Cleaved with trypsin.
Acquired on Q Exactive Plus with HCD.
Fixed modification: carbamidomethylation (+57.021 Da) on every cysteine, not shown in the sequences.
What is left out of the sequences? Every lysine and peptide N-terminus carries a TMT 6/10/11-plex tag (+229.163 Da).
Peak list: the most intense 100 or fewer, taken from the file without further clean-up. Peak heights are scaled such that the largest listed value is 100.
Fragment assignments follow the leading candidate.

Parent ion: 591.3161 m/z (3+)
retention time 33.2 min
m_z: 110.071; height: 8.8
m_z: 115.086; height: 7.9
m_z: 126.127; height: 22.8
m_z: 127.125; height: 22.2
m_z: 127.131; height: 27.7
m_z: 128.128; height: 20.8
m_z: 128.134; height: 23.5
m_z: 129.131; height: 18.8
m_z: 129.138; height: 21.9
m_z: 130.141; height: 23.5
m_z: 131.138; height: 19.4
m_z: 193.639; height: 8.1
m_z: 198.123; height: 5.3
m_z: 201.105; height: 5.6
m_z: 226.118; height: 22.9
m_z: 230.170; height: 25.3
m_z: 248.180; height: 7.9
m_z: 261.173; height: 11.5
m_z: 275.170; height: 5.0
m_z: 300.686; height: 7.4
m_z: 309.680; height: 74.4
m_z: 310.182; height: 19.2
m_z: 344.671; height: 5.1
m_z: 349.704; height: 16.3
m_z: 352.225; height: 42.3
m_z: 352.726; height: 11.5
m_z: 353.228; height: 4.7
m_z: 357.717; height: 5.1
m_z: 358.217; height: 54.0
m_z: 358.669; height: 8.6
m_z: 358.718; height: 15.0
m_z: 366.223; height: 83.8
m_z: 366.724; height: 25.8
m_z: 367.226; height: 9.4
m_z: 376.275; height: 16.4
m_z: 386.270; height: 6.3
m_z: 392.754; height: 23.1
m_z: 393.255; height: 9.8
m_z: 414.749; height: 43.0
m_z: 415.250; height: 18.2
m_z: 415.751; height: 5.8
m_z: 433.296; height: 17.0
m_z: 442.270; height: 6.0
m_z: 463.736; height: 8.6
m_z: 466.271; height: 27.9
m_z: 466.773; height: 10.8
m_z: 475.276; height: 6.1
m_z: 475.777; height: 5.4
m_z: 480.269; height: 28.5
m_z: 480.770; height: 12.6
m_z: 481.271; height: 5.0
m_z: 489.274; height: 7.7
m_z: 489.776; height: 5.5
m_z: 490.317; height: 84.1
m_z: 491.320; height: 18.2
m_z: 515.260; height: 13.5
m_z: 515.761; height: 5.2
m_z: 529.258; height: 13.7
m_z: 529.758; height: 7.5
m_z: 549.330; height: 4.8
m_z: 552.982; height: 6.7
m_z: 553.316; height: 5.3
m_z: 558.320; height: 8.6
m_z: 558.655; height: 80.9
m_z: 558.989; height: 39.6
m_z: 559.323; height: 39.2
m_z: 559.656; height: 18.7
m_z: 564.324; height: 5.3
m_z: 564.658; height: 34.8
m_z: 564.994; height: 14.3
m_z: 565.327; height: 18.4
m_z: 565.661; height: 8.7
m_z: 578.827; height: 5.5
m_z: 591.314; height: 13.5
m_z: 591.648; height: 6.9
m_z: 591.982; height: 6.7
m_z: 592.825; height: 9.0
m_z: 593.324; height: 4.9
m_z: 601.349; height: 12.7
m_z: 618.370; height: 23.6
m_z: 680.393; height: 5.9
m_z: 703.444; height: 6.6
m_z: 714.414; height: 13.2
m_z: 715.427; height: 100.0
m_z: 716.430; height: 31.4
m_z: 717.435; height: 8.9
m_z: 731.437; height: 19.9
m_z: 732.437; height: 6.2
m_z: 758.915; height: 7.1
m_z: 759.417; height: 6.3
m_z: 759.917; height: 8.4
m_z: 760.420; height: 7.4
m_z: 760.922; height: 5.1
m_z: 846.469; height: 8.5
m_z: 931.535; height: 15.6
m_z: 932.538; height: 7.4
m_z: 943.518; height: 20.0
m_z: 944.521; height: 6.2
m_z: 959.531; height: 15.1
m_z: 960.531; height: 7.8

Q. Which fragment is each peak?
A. 126.127 reporter, 127.125 reporter, 127.131 reporter, 128.128 reporter, 128.134 reporter, 129.131 reporter, 129.138 reporter, 130.141 reporter, 131.138 reporter, 193.639 b_1²⁺, 198.123 PQ-CO internal, 226.118 PQ internal, 230.170 whole tag, 275.170 b_2²⁺, 309.680 b_3-H3PO4²⁺, 310.182 b_3-H3PO4²⁺+i, 349.704 y_5-NH3²⁺, 358.217 y_5²⁺, 358.669 b_3²⁺, 358.718 y_5²⁺+i, 366.223 b_4-H3PO4²⁺, 366.724 b_4-H3PO4²⁺+i, 367.226 b_4-H3PO4²⁺+2i, 376.275 y_1, 386.270 b_1, 414.749 b_5-H3PO4²⁺, 415.250 b_5-H3PO4²⁺+i, 415.751 b_5-H3PO4²⁺+2i, 433.296 y_2, 463.736 b_5²⁺, 480.269 b_6-H3PO4²⁺, 480.770 b_6-H3PO4²⁺+i, 481.271 b_6-H3PO4²⁺+2i, 490.317 y_3, 491.320 y_3+i, 529.258 b_6²⁺, 529.758 b_6²⁺+i, 549.330 b_2, 558.655 precursor-H3PO4³⁺, 558.989 precursor-H3PO4³⁺+i, 559.323 precursor-H3PO4³⁺+2i, 559.656 precursor-H3PO4³⁺+3i, 591.314 precursor³⁺, 591.648 precursor³⁺+i, 591.982 precursor³⁺+2i, 601.349 y_4-NH3, 618.370 y_4, 715.427 y_5, 716.430 y_5+i, 717.435 y_5+2i, 731.437 b_4-H3PO4, 732.437 b_4-H3PO4+i, 846.469 y_6, 943.518 y_7, 944.521 y_7+i, 959.531 b_6-H3PO4, 960.531 b_6-H3PO4+i

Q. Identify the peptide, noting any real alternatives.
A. RYS(+79.97)LPMPQGGK (confidence 99%)